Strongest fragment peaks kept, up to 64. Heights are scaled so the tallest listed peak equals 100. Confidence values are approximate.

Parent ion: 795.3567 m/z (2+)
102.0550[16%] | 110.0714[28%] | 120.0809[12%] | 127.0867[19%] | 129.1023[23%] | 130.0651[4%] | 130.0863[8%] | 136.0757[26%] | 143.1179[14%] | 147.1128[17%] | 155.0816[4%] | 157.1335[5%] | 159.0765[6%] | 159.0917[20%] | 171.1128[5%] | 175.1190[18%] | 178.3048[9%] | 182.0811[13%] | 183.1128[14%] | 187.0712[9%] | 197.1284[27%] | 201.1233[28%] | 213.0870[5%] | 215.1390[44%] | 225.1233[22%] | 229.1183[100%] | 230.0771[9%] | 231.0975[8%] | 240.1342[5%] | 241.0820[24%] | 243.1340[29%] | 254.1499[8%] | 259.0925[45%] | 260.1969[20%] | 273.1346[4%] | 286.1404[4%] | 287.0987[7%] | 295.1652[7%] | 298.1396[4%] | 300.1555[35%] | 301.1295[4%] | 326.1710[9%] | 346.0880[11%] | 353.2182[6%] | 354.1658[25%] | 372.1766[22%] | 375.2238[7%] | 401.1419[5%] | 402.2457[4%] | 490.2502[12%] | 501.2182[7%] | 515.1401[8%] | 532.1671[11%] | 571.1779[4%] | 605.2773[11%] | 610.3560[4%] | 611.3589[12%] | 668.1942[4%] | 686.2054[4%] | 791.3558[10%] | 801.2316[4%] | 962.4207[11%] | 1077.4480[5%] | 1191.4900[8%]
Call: LDAVNDGNWDDDIK (99%)
Modifications: none
Mass error: -1.1 ppm
Share of listed intensity explained: 39%
Bond coverage: 11 of 13
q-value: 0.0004
Source protein: Transferrin-like domain-containing protein (O3P69_000894, A0AAW0UVA1)
Residues: 1241-1254
Taxon: Scylla paramamosain
Residues whose order the peaks leave open: L1-D2, G7-N8
Identified fragments: 147.1128 is y_1; 260.1969 is y_2; 375.2238 is y_3; 490.2502 is y_4; 605.2773 is y_5; 791.3558 is y_6; 962.4207 is y_8; 1077.4480 is y_9; 1191.4900 is y_10; 229.1183 is b_2; 300.1555 is b_3; 129.1023 is y_1-H2O; 130.0863 is y_1-NH3; 201.1233 is a_2; 286.1404 is int(DAV); 287.0987 is int(NDG); 346.0880 is int(DDD); 401.1419 is int(NDGN); 532.1671 is int(WDDD); 159.0917 is imm W

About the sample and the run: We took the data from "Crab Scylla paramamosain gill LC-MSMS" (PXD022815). The specimen is from Scylla paramamosain. For digestion, trypsin was used. The fragmentation method was HCD, and the measurements were made on Orbitrap Fusion Lumos.